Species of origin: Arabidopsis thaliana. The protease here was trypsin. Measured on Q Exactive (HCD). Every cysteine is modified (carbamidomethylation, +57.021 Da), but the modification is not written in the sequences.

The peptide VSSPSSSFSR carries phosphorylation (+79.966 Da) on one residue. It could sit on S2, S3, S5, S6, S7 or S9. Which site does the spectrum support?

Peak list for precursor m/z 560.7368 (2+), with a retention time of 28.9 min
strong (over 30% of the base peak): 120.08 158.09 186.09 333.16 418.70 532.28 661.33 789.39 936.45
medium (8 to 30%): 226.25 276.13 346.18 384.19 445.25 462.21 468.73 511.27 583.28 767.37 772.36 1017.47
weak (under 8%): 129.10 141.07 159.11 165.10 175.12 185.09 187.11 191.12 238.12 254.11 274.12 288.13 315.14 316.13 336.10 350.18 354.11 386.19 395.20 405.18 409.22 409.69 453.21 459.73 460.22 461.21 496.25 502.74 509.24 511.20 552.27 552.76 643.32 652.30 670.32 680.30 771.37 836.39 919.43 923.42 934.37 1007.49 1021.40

Modification at S3 explains b2 at 187.11 and y8 at 934.37; modification at S2 does not. Compatible with y7++ at 384.19, y6 at 670.32 and y7 at 767.37: S3. Not compatible: S5. Agreement with y7++ at 384.19, y5 at 583.28 and y7 at 767.37 is found for S3 but not for S6. site: S3 | peptide: VSS[+79.9663]PSSSFSR.

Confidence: high
Peaks accounted for: 120.08 (immonium F), 158.09 (y1-NH3), 159.11 (a2), 175.12 (y1), 187.11 (b2), 336.10 (b3-H2O), 354.11 (b3), 384.19 (y7++), 409.22 (y3), 418.70 (y8-H3PO4++), 462.21 (y9-H3PO4++), 496.25 (y4), 511.20 (y9++), 583.28 (y5), 652.30 (y6-H2O), 670.32 (y6), 767.37 (y7), 836.39 (y8-H3PO4), 923.42 (y9-H3PO4), 934.37 (y8), 1021.40 (y9)
Further peaks fit a co-eluting peptide: NAFQESVGNR, charge 2, m/z 561.27; its peaks: 186.09 (b2), 333.16 (b3), 346.18 (y3), 445.25 (y4), 461.21 (b4), 532.28 (y5), 661.33 (y6), 789.39 (y7), 936.45 (y8), 1007.49 (y9)